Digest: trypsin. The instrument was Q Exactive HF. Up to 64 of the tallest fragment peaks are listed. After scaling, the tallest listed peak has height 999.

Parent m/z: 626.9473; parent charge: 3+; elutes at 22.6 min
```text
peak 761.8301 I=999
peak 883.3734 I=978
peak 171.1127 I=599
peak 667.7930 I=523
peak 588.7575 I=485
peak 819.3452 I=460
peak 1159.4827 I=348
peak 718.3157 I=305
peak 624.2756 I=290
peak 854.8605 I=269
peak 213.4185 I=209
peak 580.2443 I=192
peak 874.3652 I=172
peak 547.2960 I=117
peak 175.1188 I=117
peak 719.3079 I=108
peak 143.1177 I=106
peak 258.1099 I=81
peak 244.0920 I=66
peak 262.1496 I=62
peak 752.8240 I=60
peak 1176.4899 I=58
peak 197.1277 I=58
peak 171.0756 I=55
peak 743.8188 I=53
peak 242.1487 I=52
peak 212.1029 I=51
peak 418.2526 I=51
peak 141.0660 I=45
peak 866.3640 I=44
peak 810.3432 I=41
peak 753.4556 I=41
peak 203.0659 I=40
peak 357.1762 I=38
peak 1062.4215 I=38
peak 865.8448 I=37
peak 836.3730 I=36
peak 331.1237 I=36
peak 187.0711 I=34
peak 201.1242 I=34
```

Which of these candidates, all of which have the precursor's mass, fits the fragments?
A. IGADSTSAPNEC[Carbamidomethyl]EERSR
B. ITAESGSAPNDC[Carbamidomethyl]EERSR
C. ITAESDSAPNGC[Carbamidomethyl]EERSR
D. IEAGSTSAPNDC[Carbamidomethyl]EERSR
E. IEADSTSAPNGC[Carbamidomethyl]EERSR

Answer: A (IGADSTSAPNEC[Carbamidomethyl]EERSR). The number of matched b and y ions is 16 for A, 6 for B, 6 for C, 6 for D and 6 for E.

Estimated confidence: secure, 99%
What each peak is:
- y1, 175.1188
- y2, 262.1496
- y3, 418.2526
- y4, 547.2960
- y6, 836.3730
- y9²⁺, 588.7575
- y10²⁺, 624.2756
- y11²⁺, 667.7930
- y12²⁺, 718.3157
- y13²⁺, 761.8301
- y14²⁺, 819.3452
- y15²⁺, 854.8605
- y16²⁺, 883.3734
- b2, 171.1127
- b3, 242.1487
- b4, 357.1762
- y8-NH3, 1062.4215
- y9-NH3, 1159.4827
- y9-NH3²⁺, 580.2443
- y13-H2O²⁺, 752.8240
- y14-H2O²⁺, 810.3432
- y16-H2O²⁺, 874.3652
- a2, 143.1177
- int AD, 187.0711
- int DS, 203.0659
- int PN, 212.1029
- int NE, 244.0920
- int GADS, 331.1237